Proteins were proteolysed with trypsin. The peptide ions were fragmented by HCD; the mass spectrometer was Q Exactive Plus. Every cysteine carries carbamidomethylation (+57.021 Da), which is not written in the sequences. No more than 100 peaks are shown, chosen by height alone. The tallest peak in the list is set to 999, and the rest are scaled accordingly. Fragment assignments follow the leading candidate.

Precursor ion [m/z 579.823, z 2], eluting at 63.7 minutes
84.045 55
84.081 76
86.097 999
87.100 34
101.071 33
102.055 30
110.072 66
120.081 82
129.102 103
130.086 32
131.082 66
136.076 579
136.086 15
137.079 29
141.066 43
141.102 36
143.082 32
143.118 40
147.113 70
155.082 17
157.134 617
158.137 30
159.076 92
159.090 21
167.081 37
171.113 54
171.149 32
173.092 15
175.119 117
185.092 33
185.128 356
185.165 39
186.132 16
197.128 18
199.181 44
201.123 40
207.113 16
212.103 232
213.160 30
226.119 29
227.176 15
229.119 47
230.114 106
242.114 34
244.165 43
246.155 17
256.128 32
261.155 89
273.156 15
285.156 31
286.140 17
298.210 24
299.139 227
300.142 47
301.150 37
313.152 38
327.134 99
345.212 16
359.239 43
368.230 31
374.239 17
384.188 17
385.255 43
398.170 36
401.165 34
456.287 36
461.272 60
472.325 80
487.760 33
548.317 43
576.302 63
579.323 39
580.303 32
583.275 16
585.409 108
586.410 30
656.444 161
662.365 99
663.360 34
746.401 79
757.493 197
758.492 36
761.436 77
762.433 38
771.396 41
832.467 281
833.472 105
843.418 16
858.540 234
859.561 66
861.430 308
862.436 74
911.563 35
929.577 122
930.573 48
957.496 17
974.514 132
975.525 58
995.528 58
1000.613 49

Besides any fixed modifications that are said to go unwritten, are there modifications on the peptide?
Yes. The peptide carries the following: deamidation on N4.

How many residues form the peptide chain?
11 residues long.

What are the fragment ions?
147.113 y1 +K, 261.155 y2 +N, 374.239 y3 +I, 461.272 y4 +S, 576.302 y5 +D, 746.401 y7 +GI, 861.430 y8 +N(deam), 974.514 y9 +L, 487.760 y9++, 185.128 b2 +AI, 298.210 b3 +L, 129.102 y1-H2O, 130.086 y1-NH3, 843.418 y8-H2O, 957.496 y9-NH3, 157.134 a2, 286.140 int LN(deam)G, 401.165 int N(deam)GID, 84.081 imm(K-NH3), 86.097 imm(L/I), 87.100 imm(L/I) isotope, 158.137 a2 isotope, 186.132 b2 isotope, 862.436 y8 isotope, 975.525 y9 isotope

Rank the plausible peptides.
1. AILN(deam)GIDSINK (0.99)

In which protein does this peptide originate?
Structural maintenance of chromosomes protein 3 (SMC3, Q9UQE7), residues 504 to 514.

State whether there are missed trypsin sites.
It has none.

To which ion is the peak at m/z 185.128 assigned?
Ion b2 is the peak at m/z 185.128: the first 2 residues (AI), charge 1+.